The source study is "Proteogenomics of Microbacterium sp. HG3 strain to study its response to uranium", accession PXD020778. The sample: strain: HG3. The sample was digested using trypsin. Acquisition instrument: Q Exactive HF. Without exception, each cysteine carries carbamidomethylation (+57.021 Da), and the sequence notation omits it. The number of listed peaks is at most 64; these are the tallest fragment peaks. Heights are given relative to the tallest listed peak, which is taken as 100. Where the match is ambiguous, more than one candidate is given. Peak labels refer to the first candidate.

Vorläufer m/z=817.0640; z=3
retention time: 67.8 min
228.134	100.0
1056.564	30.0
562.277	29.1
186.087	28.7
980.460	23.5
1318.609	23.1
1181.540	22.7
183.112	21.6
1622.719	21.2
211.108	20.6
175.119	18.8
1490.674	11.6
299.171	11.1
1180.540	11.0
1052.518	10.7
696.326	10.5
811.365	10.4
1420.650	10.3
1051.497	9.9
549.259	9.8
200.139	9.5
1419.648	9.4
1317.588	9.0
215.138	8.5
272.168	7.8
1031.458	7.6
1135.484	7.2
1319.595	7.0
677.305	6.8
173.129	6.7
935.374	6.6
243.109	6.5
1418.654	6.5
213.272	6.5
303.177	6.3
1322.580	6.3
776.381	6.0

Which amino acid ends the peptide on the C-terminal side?
Arginine, i.e. R.

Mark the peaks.
- b2, 228.13
- y4, 562.28
- internal NA, 186.09
- y8, 980.46
- b2-17, 211.11
- y1, 175.12
- b3, 299.17
- y10, 1180.54
- y12 M+2, 1420.65
- y9, 1051.50
- a2, 200.14
- y12 M+1, 1419.65
- y11, 1317.59
- y5, 677.31
- internal NAG, 243.11
- y12, 1418.65
- y2, 303.18

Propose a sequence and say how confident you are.
INAGGTTVVM(+15.99)ATHEAGFVDQMQR
Confidence in the match: highly likely

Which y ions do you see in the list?
y1, y2, y4, y5, y8, y9, y10, y11 and y12.

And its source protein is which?
Cell division ATP-binding protein FtsE (ftsE, A0A2T7WTT4, Microbacterium testaceum), residues 184 to 206.